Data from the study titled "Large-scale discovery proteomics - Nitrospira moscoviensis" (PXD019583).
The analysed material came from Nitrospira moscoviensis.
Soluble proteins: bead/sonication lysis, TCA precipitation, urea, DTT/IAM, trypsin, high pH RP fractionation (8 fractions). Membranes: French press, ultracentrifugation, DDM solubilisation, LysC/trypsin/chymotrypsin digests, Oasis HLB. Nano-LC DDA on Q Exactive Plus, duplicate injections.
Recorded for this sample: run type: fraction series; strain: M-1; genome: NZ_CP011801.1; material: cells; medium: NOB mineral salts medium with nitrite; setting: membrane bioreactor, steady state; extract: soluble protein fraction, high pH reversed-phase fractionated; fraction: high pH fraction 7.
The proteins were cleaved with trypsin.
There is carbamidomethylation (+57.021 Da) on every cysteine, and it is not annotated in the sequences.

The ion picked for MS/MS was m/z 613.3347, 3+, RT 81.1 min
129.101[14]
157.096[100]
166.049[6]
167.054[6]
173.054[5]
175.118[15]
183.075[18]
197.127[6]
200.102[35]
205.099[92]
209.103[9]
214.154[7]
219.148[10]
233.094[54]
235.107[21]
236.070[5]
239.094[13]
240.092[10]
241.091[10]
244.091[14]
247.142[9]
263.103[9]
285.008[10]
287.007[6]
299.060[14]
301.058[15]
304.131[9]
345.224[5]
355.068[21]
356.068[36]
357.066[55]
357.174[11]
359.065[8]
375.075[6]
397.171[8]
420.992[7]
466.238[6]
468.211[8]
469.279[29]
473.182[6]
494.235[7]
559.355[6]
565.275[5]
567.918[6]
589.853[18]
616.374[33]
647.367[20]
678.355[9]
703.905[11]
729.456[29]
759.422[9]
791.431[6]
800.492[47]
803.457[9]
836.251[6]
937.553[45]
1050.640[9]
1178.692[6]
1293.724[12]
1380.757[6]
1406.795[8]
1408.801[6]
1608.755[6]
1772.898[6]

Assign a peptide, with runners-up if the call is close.
1. TMAQLN[+0.9840]GAIHALGLTLGR - very high

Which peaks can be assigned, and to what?
173.054 = int N[+0.9840]G | 175.118 = y1 | 200.102 = int AQ | 205.099 = a2 | 209.103 = int HA | 233.094 = b2 | 244.091 = int N[+0.9840]GA | 304.131 = b3 | 345.224 = y3 | 357.174 = int QLN[+0.9840] | 469.279 = y9(2+) | 559.355 = y5 | 589.853 = y12(2+) | 616.374 = y6 | 647.367 = y13(2+) | 703.905 = y14(2+) | 729.456 = y7 | 759.422 = y15-NH3(2+) | 800.492 = y8 | 803.457 = y16(2+) | 937.553 = y9 | 1050.640 = y10 | 1178.692 = y12 | 1293.724 = y13 | 1406.795 = y14

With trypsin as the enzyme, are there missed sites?
None.

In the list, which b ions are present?
b2 and b3.

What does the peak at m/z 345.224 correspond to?
The ion y3 gives the peak at m/z 345.224; it corresponds to the last 3 residues (LGR), charge 1+.